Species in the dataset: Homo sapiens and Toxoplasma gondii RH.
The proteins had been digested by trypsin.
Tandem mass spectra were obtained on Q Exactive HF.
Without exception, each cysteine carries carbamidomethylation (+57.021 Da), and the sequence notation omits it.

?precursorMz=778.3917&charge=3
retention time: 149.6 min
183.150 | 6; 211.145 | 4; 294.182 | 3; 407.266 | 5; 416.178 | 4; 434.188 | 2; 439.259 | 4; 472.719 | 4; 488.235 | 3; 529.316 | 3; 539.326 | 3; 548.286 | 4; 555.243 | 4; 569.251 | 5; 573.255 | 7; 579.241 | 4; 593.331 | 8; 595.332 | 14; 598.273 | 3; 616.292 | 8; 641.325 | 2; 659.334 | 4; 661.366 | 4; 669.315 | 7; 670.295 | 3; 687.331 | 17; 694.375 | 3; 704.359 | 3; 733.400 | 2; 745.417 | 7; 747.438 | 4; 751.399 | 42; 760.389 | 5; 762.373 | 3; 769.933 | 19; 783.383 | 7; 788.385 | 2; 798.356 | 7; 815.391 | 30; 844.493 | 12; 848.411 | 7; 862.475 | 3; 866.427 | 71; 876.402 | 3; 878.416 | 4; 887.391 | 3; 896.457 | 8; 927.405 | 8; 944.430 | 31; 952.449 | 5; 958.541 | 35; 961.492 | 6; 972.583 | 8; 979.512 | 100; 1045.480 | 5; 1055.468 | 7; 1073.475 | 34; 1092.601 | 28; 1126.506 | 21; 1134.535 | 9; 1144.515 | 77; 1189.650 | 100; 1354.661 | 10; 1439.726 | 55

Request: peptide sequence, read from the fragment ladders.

With a charge of 3+, the precursor at m/z 778.3917 amounts to 2332.153 Da as a neutral molecule.

y series (read from the C-terminus; start 19.018, water plus a proton):
y2 294.182: +275.164 = a gap consistent with F + K
y3 407.266: +113.084 = L/I
y? 593.331: +186.065 = a gap consistent with W, or A + D, or E + G
y? 694.375: +101.044 = T
y? 751.399: +57.024 = G
y? 866.427: +115.028 = D
y? 979.512: +113.085 = L/I
y? 1092.601: +113.089 = L/I
y? 1189.650: +97.049 = P
Mass difference, last y ion to MH+: 1143.51 = unidentified residues

b series read N-terminus first; origin at a proton (1.007):
b? 488.235: +487.228 = unidentified residues
b? 616.292: +128.057 = Q
b? 687.331: +71.039 = A
b? 815.391: +128.060 = Q
b? 944.430: +129.039 = E
b? 1073.475: +129.045 = E
b? 1144.515: +71.040 = A
b? 1354.661: +210.146 = a gap consistent with L/I + P

What the steps support is {487.228}QAQEEAPLLDGT{186.065}L{275.164}; they leave the rest open. Read L as L or I.

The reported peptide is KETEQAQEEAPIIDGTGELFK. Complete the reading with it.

487.228 Da is KETE, whose residues add up to 487.228.
186.065 Da is GE, whose residues add up to 186.064.
275.164 Da is FK, whose residues add up to 275.163.
Peptide mass: 2332.143 Da (calculated).

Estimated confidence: very strong
Matched peaks:
183.150: PI-CO internal
211.145: PI internal
294.182: y2+
407.266: y3+
439.259: PIID internal
472.719: b8++
488.235: b4+
593.331: y5+
595.332: y11++
616.292: b5+
659.334: a6+
669.315: b6-H2O+
687.331: b6+
694.375: y6+
751.399: y7+
815.391: b7+
848.411: y8-H2O+
866.427: y8+
927.405: b8-NH3+
944.430: b8+
961.492: y9-H2O+
979.512: y9+
1045.480: a9+
1055.468: b9-H2O+
1073.475: b9+
1092.601: y10+
1126.506: b10-H2O+
1144.515: b10+
1189.650: y11+
1354.661: b12+